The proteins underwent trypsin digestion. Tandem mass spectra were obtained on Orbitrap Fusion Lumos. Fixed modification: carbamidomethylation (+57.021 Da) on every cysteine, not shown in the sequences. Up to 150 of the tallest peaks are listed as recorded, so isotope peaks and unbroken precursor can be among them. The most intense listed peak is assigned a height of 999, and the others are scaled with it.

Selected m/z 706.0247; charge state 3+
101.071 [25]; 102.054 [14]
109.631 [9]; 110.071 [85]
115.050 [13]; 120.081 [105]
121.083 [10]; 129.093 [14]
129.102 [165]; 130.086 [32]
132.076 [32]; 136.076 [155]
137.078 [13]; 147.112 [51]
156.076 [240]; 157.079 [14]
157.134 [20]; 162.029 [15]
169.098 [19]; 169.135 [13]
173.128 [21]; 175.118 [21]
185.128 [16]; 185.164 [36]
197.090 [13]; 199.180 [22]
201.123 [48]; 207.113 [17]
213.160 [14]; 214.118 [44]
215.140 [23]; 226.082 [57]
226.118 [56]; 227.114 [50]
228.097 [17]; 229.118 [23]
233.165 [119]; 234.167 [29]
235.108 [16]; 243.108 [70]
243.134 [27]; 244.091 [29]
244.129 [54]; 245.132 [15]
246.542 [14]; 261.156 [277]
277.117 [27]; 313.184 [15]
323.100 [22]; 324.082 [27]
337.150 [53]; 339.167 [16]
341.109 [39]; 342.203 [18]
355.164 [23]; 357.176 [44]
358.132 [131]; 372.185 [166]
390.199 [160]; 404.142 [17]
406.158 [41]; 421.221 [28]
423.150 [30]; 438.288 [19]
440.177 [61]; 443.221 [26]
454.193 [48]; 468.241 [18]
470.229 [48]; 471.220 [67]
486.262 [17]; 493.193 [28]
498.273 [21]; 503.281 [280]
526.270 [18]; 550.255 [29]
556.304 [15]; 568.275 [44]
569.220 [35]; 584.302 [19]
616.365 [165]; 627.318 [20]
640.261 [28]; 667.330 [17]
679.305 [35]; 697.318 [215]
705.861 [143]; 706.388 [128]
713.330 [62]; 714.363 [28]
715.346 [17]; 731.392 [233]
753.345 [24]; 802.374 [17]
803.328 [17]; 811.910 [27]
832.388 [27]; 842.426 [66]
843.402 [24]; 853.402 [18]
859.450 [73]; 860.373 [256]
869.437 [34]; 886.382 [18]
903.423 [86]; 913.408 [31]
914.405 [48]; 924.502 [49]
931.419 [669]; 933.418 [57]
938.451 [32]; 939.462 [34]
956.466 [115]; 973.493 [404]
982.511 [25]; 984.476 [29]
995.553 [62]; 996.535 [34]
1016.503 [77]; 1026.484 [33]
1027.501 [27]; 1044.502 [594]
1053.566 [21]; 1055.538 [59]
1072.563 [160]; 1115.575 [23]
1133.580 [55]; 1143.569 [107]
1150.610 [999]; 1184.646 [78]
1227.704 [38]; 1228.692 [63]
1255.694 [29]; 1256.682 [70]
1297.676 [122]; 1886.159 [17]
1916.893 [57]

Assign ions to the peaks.
101.07 is Imm-Q | 102.05 is Imm-E | 120.08 is Imm-F | 121.08 is Imm-F isotope | 129.10 is y1-H2O+ | 130.09 is y1-NH3+ | 136.08 is Imm-Y | 137.08 is Imm-Y isotope | 147.11 is y1+ | 157.13 is int AL-CO | 185.13 is int AL | 185.16 is int LV-CO | 201.12 is int DI-CO | 207.11 is int YA-CO | 213.16 is int LV | 214.12 is int VN | 215.14 is int LE-CO | 229.12 is int DI | 235.11 is int YA | 243.11 is int NQ | 243.13 is int LE | 244.09 is int QD | 244.13 is y2-NH3+ | 245.13 is y2-NH3+ isotope | 261.16 is y2+ | 277.12 is int FE | 342.20 is int DIL | 357.18 is int QDI | 372.19 is y3-H2O+ | 390.20 is y3+ | 406.16 is int FEE | 421.22 is b3-H2O+ | 471.22 is int NQDI | 493.19 is int EEYA | 503.28 is y4+ | 568.28 is b4+ | 569.22 is int YFEE | 616.37 is y5+ | 679.31 is b5-H2O+ | 697.32 is b5+ | 714.36 is y6-NH3+ | 731.39 is y6+ | 832.39 is a6+ | 842.43 is y7-NH3+ | 859.45 is y7+ | 860.37 is b6+ | 903.42 is a7+ | 913.41 is b7-H2O+ | 931.42 is b7+ | 956.47 is y8-NH3+ | 973.49 is y8+ | 1016.50 is a8+ | 1026.48 is b8-H2O+ | 1044.50 is b8+ | 1055.54 is y9-NH3+ | 1072.56 is y9+ | 1115.58 is a9+ | 1143.57 is b9+ | 1256.68 is y11+

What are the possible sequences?
KYFEEYALVNQDILENK, probability 99%

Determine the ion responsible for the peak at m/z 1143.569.
That peak, m/z 1143.569, is b9+: the first 9 residues (KYFEEYALV), charge 1+.

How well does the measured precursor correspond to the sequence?
Computed m/z 706.0248, giving -0.1 ppm error.

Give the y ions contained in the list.
y1, y2, y3, y4, y5, y6, y7, y8, y9 and y11.

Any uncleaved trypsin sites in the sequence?
1; cleavage was missed after K1.